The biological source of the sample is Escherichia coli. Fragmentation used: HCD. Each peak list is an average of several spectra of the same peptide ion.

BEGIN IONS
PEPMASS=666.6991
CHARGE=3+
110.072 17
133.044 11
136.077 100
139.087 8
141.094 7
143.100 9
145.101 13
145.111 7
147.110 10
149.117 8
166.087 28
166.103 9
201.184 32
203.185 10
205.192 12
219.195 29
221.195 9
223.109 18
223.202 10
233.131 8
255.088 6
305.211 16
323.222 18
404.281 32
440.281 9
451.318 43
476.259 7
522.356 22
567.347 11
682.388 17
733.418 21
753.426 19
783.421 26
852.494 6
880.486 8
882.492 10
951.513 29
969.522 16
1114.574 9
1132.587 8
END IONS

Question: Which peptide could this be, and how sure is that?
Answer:
1) [iTRAQ8plex]-VYTDVSYLAC[Carbamidomethyl]AK[iTRAQ8plex] - very strong, 99%

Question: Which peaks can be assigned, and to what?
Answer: 451.318 y1 | 522.356 y2 | 682.388 y3 | 753.426 y4 | 404.281 b1 | 567.347 b2 | 783.421 b4 | 882.492 b5 | 969.522 b6 | 1132.587 b7 | 951.513 b6-18 | 1114.574 b7-18 | 133.044 C(cam) immonium | 136.077 Y immonium | 305.211 tag ion

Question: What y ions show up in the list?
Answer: y1, y2, y3 and y4.

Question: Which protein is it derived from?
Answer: Bifunctional protein PutA (putA, P09546), residues 460 to 471.